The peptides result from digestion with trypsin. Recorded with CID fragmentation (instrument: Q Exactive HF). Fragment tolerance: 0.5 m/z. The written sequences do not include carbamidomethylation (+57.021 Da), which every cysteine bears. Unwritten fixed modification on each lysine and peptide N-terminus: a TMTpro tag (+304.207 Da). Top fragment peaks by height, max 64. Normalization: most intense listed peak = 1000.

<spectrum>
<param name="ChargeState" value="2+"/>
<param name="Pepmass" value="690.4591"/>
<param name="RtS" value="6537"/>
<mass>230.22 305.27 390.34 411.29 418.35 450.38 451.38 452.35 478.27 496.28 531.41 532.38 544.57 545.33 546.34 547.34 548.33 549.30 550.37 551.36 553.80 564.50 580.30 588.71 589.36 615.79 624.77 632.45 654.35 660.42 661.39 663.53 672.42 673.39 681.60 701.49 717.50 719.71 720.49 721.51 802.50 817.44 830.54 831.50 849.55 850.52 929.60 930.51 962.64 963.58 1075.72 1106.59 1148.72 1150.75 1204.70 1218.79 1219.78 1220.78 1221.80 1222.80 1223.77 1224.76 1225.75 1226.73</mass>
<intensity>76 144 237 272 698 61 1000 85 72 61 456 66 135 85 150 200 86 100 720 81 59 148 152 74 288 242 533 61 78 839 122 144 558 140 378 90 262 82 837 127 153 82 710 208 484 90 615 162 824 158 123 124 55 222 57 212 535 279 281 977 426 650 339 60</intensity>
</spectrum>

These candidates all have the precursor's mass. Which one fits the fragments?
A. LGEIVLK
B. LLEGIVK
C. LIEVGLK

B, sequence LLEGIVK.

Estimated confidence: 98%
Peak annotations: 390.34 a1, 418.35 b1, 451.38 y1, 452.35 y1 iso1, 531.41 b2, 550.37 y2, 551.36 y2 iso1, 632.45 a3, 660.42 b3, 661.39 b3 iso1, 663.53 y3, 681.60 p-H2O²⁺, 717.50 b4, 720.49 y4, 721.51 y4 iso1, 830.54 b5, 849.55 y5, 850.52 y5 iso1, 929.60 b6, 930.51 b6 iso1, 962.64 y6, 963.58 y6 iso1